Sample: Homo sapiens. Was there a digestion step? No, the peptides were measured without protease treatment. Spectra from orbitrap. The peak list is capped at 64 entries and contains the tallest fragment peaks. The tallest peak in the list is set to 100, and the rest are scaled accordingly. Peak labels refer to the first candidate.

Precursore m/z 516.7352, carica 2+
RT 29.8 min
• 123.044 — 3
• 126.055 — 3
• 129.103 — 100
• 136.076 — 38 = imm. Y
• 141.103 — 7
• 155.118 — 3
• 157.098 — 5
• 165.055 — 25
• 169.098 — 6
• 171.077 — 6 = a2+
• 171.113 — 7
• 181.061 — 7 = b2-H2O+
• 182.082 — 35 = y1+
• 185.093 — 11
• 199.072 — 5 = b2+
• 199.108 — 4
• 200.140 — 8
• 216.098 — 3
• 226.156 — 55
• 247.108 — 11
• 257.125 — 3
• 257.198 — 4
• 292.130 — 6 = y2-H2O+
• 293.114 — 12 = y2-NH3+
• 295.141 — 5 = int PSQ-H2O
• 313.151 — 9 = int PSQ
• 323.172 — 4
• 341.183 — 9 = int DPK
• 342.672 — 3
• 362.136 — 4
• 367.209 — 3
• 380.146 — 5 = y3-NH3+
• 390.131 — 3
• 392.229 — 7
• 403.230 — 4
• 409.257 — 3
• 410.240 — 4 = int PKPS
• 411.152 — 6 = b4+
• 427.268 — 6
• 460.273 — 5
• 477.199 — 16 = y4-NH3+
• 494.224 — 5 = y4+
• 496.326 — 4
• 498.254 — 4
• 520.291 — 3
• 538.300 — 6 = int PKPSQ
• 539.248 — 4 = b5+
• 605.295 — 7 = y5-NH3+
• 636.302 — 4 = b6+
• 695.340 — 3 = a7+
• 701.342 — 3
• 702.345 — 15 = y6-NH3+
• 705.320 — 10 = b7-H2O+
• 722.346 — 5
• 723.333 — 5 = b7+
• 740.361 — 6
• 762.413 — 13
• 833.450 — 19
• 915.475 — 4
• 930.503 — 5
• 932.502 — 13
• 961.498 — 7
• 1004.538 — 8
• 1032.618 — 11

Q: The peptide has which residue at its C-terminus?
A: Tyrosine (Y)

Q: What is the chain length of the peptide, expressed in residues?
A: It has 9 residues.

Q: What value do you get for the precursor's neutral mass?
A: Result 1031.456 Da; calc: (m/z − 1.00728) × 2.

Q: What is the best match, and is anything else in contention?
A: (-17.03)-QSDPKPSQY
Assignment confidence: 0.99

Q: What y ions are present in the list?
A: y1 and y4.

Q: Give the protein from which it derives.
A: Synaptotagmin-like protein 2 (SYTL2, Q9HCH5), residues 378 to 386.

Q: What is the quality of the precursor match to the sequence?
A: The error is -0.1 ppm, given a calculated m/z of 516.7353.